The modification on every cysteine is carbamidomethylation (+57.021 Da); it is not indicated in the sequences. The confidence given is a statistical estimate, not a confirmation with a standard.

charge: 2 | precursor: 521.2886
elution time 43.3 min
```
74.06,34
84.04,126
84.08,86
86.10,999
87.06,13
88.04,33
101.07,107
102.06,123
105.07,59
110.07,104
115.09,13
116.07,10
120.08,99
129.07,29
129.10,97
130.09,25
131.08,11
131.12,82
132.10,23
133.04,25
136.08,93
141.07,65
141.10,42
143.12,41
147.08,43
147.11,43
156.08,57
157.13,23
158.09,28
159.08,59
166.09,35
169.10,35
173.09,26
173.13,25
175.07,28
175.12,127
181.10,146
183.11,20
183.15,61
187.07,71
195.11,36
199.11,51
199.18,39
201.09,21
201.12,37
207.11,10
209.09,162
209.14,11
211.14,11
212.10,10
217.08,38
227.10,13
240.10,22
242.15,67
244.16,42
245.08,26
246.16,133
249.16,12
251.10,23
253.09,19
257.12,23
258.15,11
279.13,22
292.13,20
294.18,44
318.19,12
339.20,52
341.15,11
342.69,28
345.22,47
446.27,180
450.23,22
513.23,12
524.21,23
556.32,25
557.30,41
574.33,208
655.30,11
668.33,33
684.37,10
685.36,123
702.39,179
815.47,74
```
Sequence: EPIQQTVAR (prob. 99%)
Modified residues: none
Molecular formula: C44H76N14O15
Calculated monoisotopic mass: 1040.5615 Da
Precursor mass error: +1.1 ppm
Intensity explained: 61%
Bonds covered: 7 of 8
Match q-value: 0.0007
Source protein: Collagen alpha-1(XVIII) chain (col18a1a, A0A8M9QJR2)
Location: 580-588
Taxon: Danio rerio
Neutral mass: 1040.563 Da
Stretches of unproven order: E1-P2
Marked peaks: 86.10 = immonium L/I, 574.33 = y5, 446.27 = y4, 702.39 = y6, 209.09 = b2-H2O, 246.16 = y2, 175.12 = y1, 84.04 = immonium E-H2O, 102.06 = a1, 685.36 = y6-NH3, 101.07 = immonium Q, 815.47 = y7, 242.15 = int. IQ, 183.15 = int. PI-CO, 339.20 = int. PIQ, 199.11 = a2, 345.22 = y3, 557.30 = y5-NH3, 201.12 = int. TV, 74.06 = immonium T, 342.69 = y6-H2O++, 158.09 = y1-NH3, 173.13 = int. TV-CO, 556.32 = y5-H2O, 257.12 = int. QQ, 450.23 = b4-H2O, 183.11 = int. TV-H2O, 227.10 = b2, 211.14 = int. PI, 684.37 = y6-H2O

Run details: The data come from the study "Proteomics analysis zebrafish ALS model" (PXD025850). The sample was sourced from Danio rerio. Conditions of this sample: material: whole larvae; time: 6 days post fertilization. The protein sample was treated with trypsin for digestion. Which instrument? Q Exactive.